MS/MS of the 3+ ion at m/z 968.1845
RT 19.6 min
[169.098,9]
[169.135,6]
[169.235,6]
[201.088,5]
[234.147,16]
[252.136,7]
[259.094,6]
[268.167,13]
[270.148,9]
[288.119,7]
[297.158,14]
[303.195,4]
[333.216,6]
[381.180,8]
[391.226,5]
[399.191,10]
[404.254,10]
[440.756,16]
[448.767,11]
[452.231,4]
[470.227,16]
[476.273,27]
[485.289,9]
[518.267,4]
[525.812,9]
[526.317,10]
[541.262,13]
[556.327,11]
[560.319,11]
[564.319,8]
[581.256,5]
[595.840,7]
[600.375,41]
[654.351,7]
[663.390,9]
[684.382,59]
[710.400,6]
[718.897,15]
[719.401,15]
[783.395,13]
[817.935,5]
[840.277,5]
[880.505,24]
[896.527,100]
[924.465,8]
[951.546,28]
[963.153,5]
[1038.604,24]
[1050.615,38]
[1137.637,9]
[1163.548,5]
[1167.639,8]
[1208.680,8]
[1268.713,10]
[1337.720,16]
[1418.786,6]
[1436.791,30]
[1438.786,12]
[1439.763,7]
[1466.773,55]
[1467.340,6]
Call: RSVAAAQPVAVSAEEPATEAAPAQPVAVSK, probability 99%
Formula: C125H208N36O43 | Calculated monoisotopic mass: 2901.5196 Da | Explained intensity: 87% | Bond coverage: 19 of 29 | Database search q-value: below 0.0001 | From protein: Fis family transcriptional regulator (C3Y92_12350, A0A4P6HPF9) | Stretches of unproven order: R1-A5, P16-A17, P22-Q24, P25-V26, S29-K30
Interpreted peaks: y2 = 234.147 | y3 = 333.216 | y4 = 404.254 | y6 = 600.375 | y9 = 896.527 | y9(2+) = 448.767 | y11 = 1038.604 | y12 = 1167.639 | y15 = 1436.791 | y15(2+) = 718.897 | b5 = 485.289 | b6 = 556.327 | b7 = 684.382 | b8(2+) = 391.226 | b9 = 880.505 | b9(2+) = 440.756 | b10 = 951.546 | b10(2+) = 476.273 | b11 = 1050.615 | b11(2+) = 525.812 | b12 = 1137.637 | b13 = 1208.680 | b14 = 1337.720 | b15 = 1466.773 | b17(2+) = 817.935 | y15-H2O = 1418.786 | b6-NH3(2+) = 270.148 | b12-H2O(2+) = 560.319 | b13-H2O(2+) = 595.840 | b19-NH3(2+) = 924.465 | a15 = 1438.786 | PA internal = 169.098 | AE internal = 201.088 | EE internal = 259.094 | PVA internal = 268.167 | SAE internal = 288.119 | AQP internal = 297.158 | EPAT internal = 399.191 | PATEA internal = 470.227 | PATEAA internal = 541.262 | PAQPVA internal = 564.319 | b11(2+) M+1 = 526.317 | y15(2+) M+1 = 719.401

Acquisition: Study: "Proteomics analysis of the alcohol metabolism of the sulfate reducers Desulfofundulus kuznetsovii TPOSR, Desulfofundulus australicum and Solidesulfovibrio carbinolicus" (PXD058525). The sample: material: cells; genotype: wild type; treatment: electron donor: ethanol; dose: 20 mM; medium: sulfate basal medium with cobalt and vitamin B12; time: mid-exponential phase. Digestion of the proteins employed trypsin. Which instrument and fragmentation? Orbitrap Exploris 480 and HCD.